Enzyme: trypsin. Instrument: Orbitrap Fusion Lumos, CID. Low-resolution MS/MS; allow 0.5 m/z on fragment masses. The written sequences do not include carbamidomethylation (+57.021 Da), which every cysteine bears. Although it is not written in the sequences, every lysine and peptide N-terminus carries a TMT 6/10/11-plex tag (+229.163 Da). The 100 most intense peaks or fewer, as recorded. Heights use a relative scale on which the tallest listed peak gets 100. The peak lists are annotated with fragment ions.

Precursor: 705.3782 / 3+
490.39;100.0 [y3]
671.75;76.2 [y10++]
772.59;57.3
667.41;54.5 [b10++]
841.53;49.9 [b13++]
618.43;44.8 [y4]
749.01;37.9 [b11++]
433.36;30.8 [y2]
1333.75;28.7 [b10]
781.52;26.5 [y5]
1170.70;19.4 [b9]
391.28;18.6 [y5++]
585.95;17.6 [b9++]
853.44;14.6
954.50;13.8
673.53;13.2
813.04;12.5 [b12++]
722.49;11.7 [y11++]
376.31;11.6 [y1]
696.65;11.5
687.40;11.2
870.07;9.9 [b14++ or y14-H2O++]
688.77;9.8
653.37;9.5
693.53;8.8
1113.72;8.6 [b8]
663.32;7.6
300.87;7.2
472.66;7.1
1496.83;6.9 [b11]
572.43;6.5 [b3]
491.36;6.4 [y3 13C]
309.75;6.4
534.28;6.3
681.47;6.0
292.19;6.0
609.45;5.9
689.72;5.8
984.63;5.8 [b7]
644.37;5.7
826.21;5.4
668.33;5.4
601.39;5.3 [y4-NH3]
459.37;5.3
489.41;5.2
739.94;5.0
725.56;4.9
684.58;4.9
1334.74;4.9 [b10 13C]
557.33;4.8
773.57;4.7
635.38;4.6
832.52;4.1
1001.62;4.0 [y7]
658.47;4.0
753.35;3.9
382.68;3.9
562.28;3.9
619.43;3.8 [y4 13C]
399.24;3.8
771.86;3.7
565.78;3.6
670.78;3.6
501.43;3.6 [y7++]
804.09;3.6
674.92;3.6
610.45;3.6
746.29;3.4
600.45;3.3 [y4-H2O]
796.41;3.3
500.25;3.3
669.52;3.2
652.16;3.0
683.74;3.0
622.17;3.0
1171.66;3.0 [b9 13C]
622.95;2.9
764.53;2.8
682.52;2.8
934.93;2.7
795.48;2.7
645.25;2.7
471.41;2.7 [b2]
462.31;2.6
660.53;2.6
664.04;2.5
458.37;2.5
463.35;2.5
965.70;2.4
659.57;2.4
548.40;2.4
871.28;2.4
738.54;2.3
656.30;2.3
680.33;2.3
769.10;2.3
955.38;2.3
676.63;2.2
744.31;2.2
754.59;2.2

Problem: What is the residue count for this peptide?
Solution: 15 amino acid residues.

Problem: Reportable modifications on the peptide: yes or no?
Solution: Nope.

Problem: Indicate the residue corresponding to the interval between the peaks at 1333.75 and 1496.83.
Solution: A gap of 163.08 fits tyrosine (Y), residue mass 163.06.

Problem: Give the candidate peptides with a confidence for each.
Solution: QLTVTPDEGYYQGGK
Confidence in the match: 99%
Other possibilities: none

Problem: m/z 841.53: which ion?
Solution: Peak at m/z 841.53, assigned b13++: the first 13 residues (QLTVTPDEGYYQG), charge 2+.

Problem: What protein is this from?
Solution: NEDD8-conjugating enzyme UBE2F (UBE2F, Q969M7), residues 66 to 80.

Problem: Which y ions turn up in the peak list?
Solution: y1, y2, y3, y4, y5, y7, y10 and y11.

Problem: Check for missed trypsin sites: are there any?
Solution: No site was missed.